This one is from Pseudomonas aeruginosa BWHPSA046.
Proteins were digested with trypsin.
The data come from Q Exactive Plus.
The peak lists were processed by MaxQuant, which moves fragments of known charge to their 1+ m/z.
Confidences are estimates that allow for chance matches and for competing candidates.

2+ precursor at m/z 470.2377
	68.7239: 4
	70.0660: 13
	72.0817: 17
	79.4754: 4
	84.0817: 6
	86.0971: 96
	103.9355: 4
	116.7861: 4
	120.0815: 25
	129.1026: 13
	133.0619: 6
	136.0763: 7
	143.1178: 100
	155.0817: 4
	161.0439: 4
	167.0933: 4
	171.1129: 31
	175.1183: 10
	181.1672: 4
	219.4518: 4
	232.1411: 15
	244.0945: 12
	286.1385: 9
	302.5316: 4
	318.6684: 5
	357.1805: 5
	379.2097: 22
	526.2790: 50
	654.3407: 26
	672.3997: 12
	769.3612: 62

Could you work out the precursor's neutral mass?
938.461 Da, calculated as (m/z − 1.00728) × 2.

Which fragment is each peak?
175.1183 (y1+); 232.1411 (y2+); 379.2097 (y3+); 526.2790 (y4+); 654.3407 (y5+); 769.3612 (y6+); 171.1129 (b2+); 286.1385 (b3+); 143.1178 (a2+); 244.0945 (int. DQ); 357.1805 (int. LDQ); 86.0971 (L/I immonium); 120.0815 (F immonium)

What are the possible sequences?
GLDQFFGR
Estimated confidence: near certain, 99%